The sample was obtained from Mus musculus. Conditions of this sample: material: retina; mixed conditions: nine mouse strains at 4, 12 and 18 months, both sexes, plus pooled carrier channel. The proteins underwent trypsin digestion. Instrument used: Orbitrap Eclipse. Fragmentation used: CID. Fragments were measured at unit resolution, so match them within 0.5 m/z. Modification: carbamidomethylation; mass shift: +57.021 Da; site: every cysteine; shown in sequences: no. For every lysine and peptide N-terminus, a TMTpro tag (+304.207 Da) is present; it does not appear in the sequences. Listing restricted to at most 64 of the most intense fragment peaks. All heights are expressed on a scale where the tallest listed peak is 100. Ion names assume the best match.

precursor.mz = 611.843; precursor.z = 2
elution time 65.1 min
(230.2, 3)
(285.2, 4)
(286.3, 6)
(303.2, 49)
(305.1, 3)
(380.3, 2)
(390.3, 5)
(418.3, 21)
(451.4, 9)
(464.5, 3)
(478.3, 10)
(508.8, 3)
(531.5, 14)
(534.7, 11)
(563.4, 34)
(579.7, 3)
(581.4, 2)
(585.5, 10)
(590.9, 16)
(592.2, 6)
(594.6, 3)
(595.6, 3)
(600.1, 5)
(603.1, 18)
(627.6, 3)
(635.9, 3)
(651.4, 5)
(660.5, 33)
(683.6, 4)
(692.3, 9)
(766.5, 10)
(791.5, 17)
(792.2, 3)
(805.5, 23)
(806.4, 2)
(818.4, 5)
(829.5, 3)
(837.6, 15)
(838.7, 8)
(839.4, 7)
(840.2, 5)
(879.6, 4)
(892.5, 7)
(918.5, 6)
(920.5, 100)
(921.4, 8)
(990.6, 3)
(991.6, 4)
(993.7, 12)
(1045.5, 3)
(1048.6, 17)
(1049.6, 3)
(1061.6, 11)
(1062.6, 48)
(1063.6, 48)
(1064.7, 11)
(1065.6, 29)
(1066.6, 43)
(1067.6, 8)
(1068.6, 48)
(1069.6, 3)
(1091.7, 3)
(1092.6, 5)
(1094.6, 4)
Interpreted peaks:
303.2	y2+ +QR
563.4	y4+ +ME
692.3	y5+ +E
805.5	y6+ +I
418.3	b1+ +L
531.5	b2+ +I
660.5	b3+ +E
791.5	b4+ +M
920.5	b5+ +E
1048.6	b6+ +Q
285.2	y2-H2O+
286.3	y2-NH3+
390.3	a1+
892.5	a5+
603.1	precursor-H2O++
806.4	y6+ iso1
921.4	b5+ iso1
1049.6	b6+ iso1
Proposed peptide: LIEMEQR
ID confidence: 99%
Modified residues: only the fixed ones
Formula: C46[13C]7H92N12[15N]2O16S
Calculated mass: 1221.6712 Da
Intensity explained: 45%
Protein: Creatine kinase B-type (Ckb, Q04447)
Position in protein: 360-366
Neutral mass: 1221.671 Da
Cleavage: one end was not made by the enzyme
Residues the ladder does not order: none